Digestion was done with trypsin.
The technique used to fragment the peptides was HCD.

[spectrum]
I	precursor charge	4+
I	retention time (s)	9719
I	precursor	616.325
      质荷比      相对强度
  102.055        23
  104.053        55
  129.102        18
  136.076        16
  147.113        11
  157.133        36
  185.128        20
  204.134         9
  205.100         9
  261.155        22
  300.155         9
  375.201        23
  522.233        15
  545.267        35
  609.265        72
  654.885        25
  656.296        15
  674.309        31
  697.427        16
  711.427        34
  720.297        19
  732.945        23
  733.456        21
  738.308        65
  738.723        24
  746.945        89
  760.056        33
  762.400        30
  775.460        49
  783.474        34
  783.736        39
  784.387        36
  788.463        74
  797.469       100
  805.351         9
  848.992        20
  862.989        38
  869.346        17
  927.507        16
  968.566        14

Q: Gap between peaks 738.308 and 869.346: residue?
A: The interval measures 131.038 and matches methionine (M), residue mass 131.040.

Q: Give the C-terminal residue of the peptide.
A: Lysine, i.e. K.

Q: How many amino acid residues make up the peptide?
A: Length: 22 residues.

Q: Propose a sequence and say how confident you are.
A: LADLIERDRLLLATMESM(ox)NGGK
Confidence: confident, 99%

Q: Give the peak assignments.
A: 147.113 y1, 204.134 y2, 261.155 y3, 375.201 y4, 522.233 y5, 609.265 y6, 738.308 y7, 869.346 y8, 760.056 y20+++, 783.736 y21+++, 185.128 b2, 300.155 b3, 654.885 b11++, 711.427 b12++, 746.945 b13++, 797.469 b14++, 862.989 b15++, 927.507 b16++, 129.102 y1-H2O, 545.267 y6-CH4SO, 674.309 y7-CH4SO, 720.297 y7-H2O, 805.351 y8-CH4SO, 788.463 b14-H2O++, 157.133 a2, 102.055 imm. E, 104.053 imm. M